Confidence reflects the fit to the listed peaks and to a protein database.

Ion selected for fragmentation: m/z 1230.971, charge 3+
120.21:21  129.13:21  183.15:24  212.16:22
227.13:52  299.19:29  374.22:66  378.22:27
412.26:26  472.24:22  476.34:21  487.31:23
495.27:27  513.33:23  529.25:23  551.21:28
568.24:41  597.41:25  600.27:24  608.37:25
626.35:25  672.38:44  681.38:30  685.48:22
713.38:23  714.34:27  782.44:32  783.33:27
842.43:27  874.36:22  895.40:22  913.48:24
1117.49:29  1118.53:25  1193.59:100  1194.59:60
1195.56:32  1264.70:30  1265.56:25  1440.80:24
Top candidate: KASQNAIEAFGPLLPEFLGGSADLAPSNLTLW[Trp->Kynurenin]SGSK, low, 40%
What each peak is: immonium F (120.21), y1-H2O (129.13), b2-NH3 (183.15), y4 (378.22), b5 (529.25), y5-NH3 (551.21), y5 (568.24), y11 2+ (597.41), b6 (600.27), y6 (681.38), a7 (685.48), b7 (713.38), y7 (782.44), b8 (842.43), y8 (895.40), b9 (913.48), b11 (1117.49), b11 isotope (1118.53), y11 (1193.59), y11 isotope (1194.59), y12 (1264.70), y12 isotope (1265.56), b14 (1440.80)

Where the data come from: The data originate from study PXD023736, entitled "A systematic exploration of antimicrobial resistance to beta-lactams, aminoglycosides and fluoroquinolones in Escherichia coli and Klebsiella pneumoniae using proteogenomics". Organism(s): Escherichia coli. Sample conditions: material: cell pellet; medium: Mueller-Hinton II broth; time: overnight culture. Proteolysis: trypsin. Instrument: Orbitrap Fusion Lumos; fragmentation: HCD. The fragment scans are low resolution (about ±0.5 m/z).